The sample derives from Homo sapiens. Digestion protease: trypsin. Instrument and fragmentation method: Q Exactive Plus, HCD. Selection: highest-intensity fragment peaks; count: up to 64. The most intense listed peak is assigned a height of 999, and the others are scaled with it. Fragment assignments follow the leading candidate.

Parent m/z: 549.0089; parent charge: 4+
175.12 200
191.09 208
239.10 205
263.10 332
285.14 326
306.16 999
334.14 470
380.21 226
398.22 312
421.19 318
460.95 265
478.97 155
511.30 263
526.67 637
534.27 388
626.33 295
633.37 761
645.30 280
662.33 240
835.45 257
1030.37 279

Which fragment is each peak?
175.12  y(1) +R
306.16  y(2) +M
421.19  y(3) +D
534.27  y(4) +L
662.33  y(5) +Q
285.14  b(2) +HF
398.22  b(3) +I
511.30  b(4) +L
626.33  b(5) +D
380.21  b(3)-H2O

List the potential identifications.
  HFILDEC[+57.0215]DKMLEQLDMR: high, 99%

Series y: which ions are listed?
y1, y2, y3, y4 and y5.

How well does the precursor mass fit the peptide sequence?
Expected m/z 549.0089; deviation 0.0 ppm.